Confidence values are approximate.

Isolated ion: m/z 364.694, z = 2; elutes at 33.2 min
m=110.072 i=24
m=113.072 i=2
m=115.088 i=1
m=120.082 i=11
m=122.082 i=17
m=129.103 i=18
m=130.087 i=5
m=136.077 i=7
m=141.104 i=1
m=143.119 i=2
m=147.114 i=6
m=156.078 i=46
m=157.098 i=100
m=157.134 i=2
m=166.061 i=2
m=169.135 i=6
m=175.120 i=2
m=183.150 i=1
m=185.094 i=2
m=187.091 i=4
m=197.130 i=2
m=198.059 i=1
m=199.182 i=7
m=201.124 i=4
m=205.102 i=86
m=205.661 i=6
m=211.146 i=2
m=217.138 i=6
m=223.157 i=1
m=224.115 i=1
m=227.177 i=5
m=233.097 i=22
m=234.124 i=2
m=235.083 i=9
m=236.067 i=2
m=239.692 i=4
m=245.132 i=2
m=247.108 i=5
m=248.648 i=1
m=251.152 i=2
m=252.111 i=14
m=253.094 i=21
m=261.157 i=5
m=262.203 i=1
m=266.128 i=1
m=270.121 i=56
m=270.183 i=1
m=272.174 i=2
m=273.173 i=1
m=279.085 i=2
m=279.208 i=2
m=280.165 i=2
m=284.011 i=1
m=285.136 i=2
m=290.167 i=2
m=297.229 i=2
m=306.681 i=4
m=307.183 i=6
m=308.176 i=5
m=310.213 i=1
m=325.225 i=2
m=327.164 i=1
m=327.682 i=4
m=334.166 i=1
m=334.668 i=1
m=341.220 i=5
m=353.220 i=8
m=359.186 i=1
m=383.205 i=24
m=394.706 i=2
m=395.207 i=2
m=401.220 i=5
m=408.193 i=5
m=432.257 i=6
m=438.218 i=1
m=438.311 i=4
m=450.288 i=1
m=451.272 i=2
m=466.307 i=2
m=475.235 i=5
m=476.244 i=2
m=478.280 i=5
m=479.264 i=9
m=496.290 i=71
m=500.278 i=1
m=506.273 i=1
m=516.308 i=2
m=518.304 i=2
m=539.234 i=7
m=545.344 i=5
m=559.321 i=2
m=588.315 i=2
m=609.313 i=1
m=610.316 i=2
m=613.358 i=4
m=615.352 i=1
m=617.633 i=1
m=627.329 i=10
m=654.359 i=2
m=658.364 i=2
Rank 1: TMLINH (prob. 98%)
Modifications: none
Matched intensity: 53%
Bond coverage: 5 of 5
Protein: Origin recognition complex subunit 4 (ORC4, O43929)
Protein positions: 74-79
Species: Homo sapiens
Order taken from the database: none
Peak annotations: 110.07 [H immonium], 156.08 [y1], 199.18 [int(LI-CO)], 205.10 [a2], 217.14 [int(ML-CO)], 227.18 [int(LI)], 233.10 [b2], 245.13 [int(ML)], 248.65 [y4++], 252.11 [y2-H2O], 253.09 [y2-NH3], 270.12 [y2], 341.22 [int(LIN)], 383.21 [y3], 478.28 [y4-H2O], 479.26 [y4-NH3], 496.29 [y4], 627.33 [y5]

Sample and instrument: Origin (species): Homo sapiens. Fragmentation used: HCD.